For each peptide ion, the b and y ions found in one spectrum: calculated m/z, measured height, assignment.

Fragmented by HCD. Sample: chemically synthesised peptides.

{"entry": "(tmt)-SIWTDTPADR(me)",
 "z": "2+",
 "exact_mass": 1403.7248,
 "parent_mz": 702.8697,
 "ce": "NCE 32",
 "peaks": [[189.135, 999, "y(1)+"], [304.162, 30, "y(2)+"], [317.202, 370, "b(1)+"], [430.286, 360, "b(2)+"], [472.251, 110, "y(4)+"], [573.299, 869, "y(5)+"], [616.366, 160, "b(3)+"], [688.326, 70, "y(6)+"], [717.413, 80, "b(4)+"], [789.374, 110, "y(7)+"], [832.440, 619, "b(5)+"], [933.488, 150, "b(6)+"], [975.453, 180, "y(8)+"], [1088.537, 70, "y(9)+"], [1101.578, 30, "b(8)+"], [1216.605, 200, "b(9)+"]]}

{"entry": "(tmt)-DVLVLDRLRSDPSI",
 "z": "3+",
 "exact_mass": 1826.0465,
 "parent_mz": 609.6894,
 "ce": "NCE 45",
 "peaks": [[132.102, 80, "y(1)+"], [219.134, 80, "y(2)+"], [316.187, 90, "y(3)+"], [345.197, 490, "b(1)+"], [444.266, 679, "b(2)+"], [520.819, 80, "b(7)++"], [557.350, 999, "b(3)+"], [577.361, 30, "b(8)++"], [655.411, 60, "b(9)++"], [656.418, 360, "b(4)+"], [674.347, 20, "y(6)+"], [692.401, 10, "y(12)++"], [698.927, 30, "b(10)++"], [756.441, 10, "b(11)++"], [769.502, 40, "b(5)+"], [787.431, 20, "y(7)+"], [884.529, 100, "b(6)+"]]}

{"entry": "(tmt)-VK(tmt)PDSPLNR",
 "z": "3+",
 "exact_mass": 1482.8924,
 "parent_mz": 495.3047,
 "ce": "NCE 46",
 "peaks": [[175.119, 999, "y(1)+"], [289.162, 60, "y(2)+"], [329.239, 260, "b(1)+"], [343.752, 190, "b(2)++"], [402.246, 40, "y(3)+"], [449.792, 849, "b(4)++"], [493.308, 340, "b(5)++"], [499.299, 150, "y(4)+"], [578.338, 40, "y(8)++"], [586.331, 949, "y(5)+"], [686.497, 30, "b(2)+"], [701.358, 50, "y(6)+"], [798.410, 170, "y(7)+"]]}

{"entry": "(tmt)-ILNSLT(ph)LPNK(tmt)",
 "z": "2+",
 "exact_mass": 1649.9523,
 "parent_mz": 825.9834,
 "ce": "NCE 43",
 "peaks": [[343.254, 759, "b(1)+"], [376.276, 380, "y(1)+"], [456.338, 340, "b(2)+"], [490.319, 90, "y(2)+"], [570.381, 330, "b(3)+"], [587.371, 999, "y(3)+"], [657.413, 280, "b(4)+"], [700.456, 180, "y(4)+"], [770.497, 110, "b(5)+"]]}

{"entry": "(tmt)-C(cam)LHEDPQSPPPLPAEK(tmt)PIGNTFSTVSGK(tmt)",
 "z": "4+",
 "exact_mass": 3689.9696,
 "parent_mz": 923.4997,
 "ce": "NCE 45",
 "peaks": [[320.676, 340, "b(3)++"], [376.276, 240, "y(1)+"], [385.197, 170, "b(4)++"], [390.201, 859, "b(1)+"], [433.297, 190, "y(2)+"], [442.710, 999, "b(5)++"], [491.237, 60, "b(6)++"], [503.285, 709, "b(2)+"], [520.329, 430, "y(3)+"], [555.266, 20, "b(7)++"], [619.398, 130, "y(4)+"], [640.344, 390, "b(3)+"], [647.308, 20, "b(9)++"], [720.445, 60, "y(5)+"], [769.386, 220, "b(4)+"], [807.477, 140, "y(6)+"], [884.413, 699, "b(5)+"], [897.530, 40, "y(13)++"], [954.546, 60, "y(7)+"], [981.466, 20, "b(6)+"], [997.570, 20, "y(15)++"], [1046.096, 30, "y(16)++"], [1055.593, 40, "y(8)+"], [1109.525, 30, "b(7)+"], [1169.636, 10, "y(9)+"], [1226.658, 50, "y(10)+"], [1436.795, 70, "y(12)+"]]}

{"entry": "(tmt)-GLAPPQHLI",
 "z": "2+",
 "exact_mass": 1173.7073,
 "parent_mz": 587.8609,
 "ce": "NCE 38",
 "peaks": [[245.186, 30, "y(2)+"], [287.192, 40, "b(1)+"], [382.245, 120, "y(3)+"], [400.276, 150, "b(2)+"], [465.772, 300, "b(7)++"], [471.313, 999, "b(3)+"], [522.314, 50, "b(8)++"], [568.366, 120, "b(4)+"], [607.356, 10, "y(5)+"], [704.409, 50, "y(6)+"], [793.477, 879, "b(6)+"], [930.536, 10, "b(7)+"]]}

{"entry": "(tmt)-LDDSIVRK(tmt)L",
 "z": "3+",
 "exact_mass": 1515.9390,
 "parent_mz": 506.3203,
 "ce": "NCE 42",
 "peaks": [[132.102, 30, "y(1)+"], [323.234, 30, "y(3)++"], [343.254, 180, "b(1)+"], [372.768, 70, "y(4)++"], [429.310, 40, "y(5)++"], [458.281, 400, "b(2)+"], [472.826, 909, "y(6)++"], [489.360, 450, "y(2)+"], [514.801, 90, "b(7)++"], [530.340, 350, "y(7)++"], [573.308, 999, "b(3)+"], [587.853, 150, "y(8)++"], [660.340, 719, "b(4)+"], [744.529, 20, "y(4)+"], [773.424, 230, "b(5)+"], [872.493, 60, "b(6)+"], [1028.594, 20, "b(7)+"], [1174.699, 20, "y(8)+"]]}

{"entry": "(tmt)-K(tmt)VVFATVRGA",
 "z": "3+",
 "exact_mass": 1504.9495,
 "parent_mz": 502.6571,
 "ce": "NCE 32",
 "peaks": [[147.076, 50, "y(2)+"], [294.218, 170, "b(1)++"], [303.178, 10, "y(3)+"], [343.752, 220, "b(2)++"], [393.286, 320, "b(3)++"], [402.246, 10, "y(4)+"], [466.820, 130, "b(4)++"], [502.339, 999, "b(5)++"], [552.863, 270, "b(6)++"], [574.331, 80, "y(6)+"], [587.428, 10, "b(1)+"], [602.397, 80, "b(7)++"], [721.399, 180, "y(7)+"], [820.468, 80, "y(8)+"], [919.536, 50, "y(9)+"]]}

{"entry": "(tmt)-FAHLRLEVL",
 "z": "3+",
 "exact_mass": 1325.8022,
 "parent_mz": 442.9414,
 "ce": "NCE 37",
 "peaks": [[132.102, 260, "y(1)+"], [231.170, 30, "y(2)+"], [293.171, 120, "b(3)++"], [349.713, 20, "b(4)++"], [377.239, 180, "b(1)+"], [427.764, 400, "b(5)++"], [448.276, 400, "b(2)+"], [475.793, 80, "y(8)++"], [484.306, 160, "b(6)++"], [548.827, 999, "b(7)++"], [585.335, 140, "b(3)+"], [598.361, 30, "b(8)++"], [629.398, 60, "y(5)+"], [698.419, 40, "b(4)+"], [742.482, 80, "y(6)+"], [1096.646, 20, "b(7)+"]]}

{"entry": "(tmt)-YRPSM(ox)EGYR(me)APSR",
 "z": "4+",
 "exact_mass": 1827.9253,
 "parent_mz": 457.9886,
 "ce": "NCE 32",
 "peaks": [[175.119, 529, "y(1)+"], [180.106, 170, "y(3)++"], [215.624, 150, "y(4)++"], [262.151, 90, "y(2)+"], [275.171, 719, "b(2)++"], [359.204, 769, "y(3)+"], [382.214, 60, "y(6)++"], [393.234, 250, "b(1)+"], [410.725, 999, "y(7)++"], [427.540, 110, "y(11)+++"], [430.241, 719, "y(4)+"], [440.731, 160, "b(5)++"], [467.238, 270, "b(9)+++"], [475.246, 699, "y(8)++"], [490.917, 70, "b(10)+++"], [505.252, 180, "b(6)++"], [533.763, 220, "b(7)++"], [548.764, 190, "y(9)++"], [552.279, 340, "b(12)+++"], [615.295, 210, "b(8)++"], [640.806, 260, "y(11)++"]]}

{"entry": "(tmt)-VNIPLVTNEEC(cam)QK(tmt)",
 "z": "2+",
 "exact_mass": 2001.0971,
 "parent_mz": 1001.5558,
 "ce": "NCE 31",
 "peaks": [[329.239, 220, "b(1)+"], [376.276, 140, "y(1)+"], [443.282, 480, "b(2)+"], [504.334, 50, "y(2)+"], [556.366, 799, "b(3)+"], [653.418, 20, "b(4)+"], [664.365, 140, "y(3)+"], [723.877, 80, "y(10)++"], [766.502, 110, "b(5)+"], [780.419, 20, "y(11)++"], [793.408, 110, "y(4)+"], [865.571, 140, "b(6)+"], [922.450, 50, "y(5)+"], [966.619, 50, "b(7)+"], [1036.493, 90, "y(6)+"], [1137.541, 250, "y(7)+"], [1209.704, 40, "b(9)+"], [1236.609, 110, "y(8)+"], [1338.747, 50, "b(10)+"], [1349.693, 40, "y(9)+"], [1446.746, 999, "y(10)+"], [1559.830, 70, "y(11)+"], [1626.836, 20, "b(12)+"], [1673.873, 130, "y(12)+"]]}